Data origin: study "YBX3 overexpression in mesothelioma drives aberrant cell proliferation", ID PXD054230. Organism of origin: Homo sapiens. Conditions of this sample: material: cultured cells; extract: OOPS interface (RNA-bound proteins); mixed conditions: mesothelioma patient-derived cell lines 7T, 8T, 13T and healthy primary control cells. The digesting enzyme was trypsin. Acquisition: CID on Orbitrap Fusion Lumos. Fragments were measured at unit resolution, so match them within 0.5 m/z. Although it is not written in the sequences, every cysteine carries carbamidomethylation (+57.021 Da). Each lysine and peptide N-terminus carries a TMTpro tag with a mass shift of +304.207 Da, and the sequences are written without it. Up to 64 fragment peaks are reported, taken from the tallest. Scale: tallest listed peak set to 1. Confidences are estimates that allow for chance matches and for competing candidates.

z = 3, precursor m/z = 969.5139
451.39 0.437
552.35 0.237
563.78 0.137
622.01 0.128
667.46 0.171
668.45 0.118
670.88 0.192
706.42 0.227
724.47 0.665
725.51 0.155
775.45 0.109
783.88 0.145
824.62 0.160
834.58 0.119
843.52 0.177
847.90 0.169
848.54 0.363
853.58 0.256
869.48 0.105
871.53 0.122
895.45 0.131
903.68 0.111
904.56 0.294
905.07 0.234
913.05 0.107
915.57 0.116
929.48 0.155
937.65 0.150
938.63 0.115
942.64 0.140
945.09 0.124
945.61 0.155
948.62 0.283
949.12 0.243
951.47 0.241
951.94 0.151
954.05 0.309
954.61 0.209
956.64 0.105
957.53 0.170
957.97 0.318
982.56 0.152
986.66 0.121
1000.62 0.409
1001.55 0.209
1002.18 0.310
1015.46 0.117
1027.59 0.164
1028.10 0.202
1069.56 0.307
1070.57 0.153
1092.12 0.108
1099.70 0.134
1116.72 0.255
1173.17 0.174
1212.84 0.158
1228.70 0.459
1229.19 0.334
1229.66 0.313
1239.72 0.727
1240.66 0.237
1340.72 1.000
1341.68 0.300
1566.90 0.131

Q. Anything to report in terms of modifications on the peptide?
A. No.

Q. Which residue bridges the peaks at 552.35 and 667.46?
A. gap=115.11; residue=aspartate (D); residue mass=115.03

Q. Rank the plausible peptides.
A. DGNDYSLGLTPTGVLVFEGDTK
Posterior probability: 0.99

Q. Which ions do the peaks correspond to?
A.
451.39 y1
552.35 y2
667.46 y3
706.42 b4
724.47 y4
725.51 y4 13C
783.88 y12²⁺
834.58 y13²⁺
847.90 b14²⁺
853.58 y5
869.48 b5
904.56 b15²⁺
945.09 b16-H2O²⁺
954.05 b16²⁺
956.64 b6
982.56 y6-H2O
1000.62 y6
1001.55 y6 13C
1027.59 b17²⁺
1069.56 b7
1070.57 b7 13C
1092.12 b18²⁺ or y18-H2O²⁺
1099.70 y7
1212.84 y8
1228.70 b21²⁺
1239.72 b9
1240.66 b9 13C
1340.72 b10
1341.68 b10 13C
1566.90 y12

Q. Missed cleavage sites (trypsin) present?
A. It has none.

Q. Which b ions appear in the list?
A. b4, b5, b6, b7, b9, b10, b14, b15, b16, b17 and b21.

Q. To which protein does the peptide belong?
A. Band 4.1-like protein 5 (EPB41L5, Q9HCM4), residues 241 to 262.

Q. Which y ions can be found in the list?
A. y1, y2, y3, y4, y5, y6, y7, y8, y12 and y13.